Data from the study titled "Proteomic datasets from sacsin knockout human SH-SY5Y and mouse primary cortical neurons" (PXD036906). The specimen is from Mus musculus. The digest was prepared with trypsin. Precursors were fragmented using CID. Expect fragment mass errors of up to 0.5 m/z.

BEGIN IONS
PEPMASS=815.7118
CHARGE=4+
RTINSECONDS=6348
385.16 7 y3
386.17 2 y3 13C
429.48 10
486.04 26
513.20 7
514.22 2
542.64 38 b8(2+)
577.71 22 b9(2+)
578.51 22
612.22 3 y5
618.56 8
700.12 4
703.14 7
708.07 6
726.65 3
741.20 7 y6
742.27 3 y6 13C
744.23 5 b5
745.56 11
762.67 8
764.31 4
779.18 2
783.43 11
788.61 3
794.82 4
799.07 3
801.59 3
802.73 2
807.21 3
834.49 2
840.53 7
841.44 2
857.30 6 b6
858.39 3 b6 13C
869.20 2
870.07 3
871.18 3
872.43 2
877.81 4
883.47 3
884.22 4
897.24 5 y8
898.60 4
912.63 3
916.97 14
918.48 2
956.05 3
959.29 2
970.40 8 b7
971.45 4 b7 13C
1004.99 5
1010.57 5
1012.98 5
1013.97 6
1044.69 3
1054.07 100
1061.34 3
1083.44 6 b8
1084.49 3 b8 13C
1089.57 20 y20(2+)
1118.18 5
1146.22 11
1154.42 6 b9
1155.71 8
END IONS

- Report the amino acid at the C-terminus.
  Arginine [R].

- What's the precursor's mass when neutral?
  With 1.00728 as the proton mass, (m/z − 1.00728) × 4 = 3258.818 Da.

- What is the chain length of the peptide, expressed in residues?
  Residue count: 28.

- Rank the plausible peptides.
  1. [+229.1629]-SLADQLLIAPANSPLQYPLQGVEVQPLR (99%)

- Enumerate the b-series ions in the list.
  b5, b6, b7, b8 and b9.